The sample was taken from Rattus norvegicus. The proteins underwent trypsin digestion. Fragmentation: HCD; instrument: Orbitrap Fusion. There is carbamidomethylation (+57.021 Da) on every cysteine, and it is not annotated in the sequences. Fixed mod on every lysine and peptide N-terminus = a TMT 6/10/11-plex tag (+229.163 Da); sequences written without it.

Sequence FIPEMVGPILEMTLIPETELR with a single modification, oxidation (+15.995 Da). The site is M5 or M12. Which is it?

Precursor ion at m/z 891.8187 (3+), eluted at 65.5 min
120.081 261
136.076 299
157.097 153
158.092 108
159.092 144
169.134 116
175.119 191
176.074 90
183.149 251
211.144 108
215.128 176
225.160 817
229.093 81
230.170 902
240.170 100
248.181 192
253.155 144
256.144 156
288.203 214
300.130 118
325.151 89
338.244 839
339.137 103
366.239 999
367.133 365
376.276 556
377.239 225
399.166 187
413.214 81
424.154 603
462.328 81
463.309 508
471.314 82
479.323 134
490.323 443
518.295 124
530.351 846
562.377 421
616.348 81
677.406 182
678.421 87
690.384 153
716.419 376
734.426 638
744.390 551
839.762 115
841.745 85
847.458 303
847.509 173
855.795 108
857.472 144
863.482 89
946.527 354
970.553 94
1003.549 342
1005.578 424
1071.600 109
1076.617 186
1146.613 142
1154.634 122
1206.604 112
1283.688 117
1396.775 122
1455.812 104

ion(s): b6 at 946.527, b7 at 1003.549 and b11 at 1455.812 | fits: M12 | does not fit: M5. Site = M12; peptide = FIPEMVGPILEM(+15.99)TLIPETELR.

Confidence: very high
Identified fragments: imm. F (120.081), y1-NH3 (158.092), y1 (175.119), tag ion (230.170), y2 (288.203), b1 (377.239), a2 (462.328), b2 (490.323), y4 (518.295), b4 (716.419), y6 (744.390), b5 (847.458), y7 (857.472), b6 (946.527), y8 (970.553), b7 (1003.549), y9 (1071.600), y10-CH4SO (1154.634), y11-CH4SO (1283.688), y12-CH4SO (1396.775), b11 (1455.812)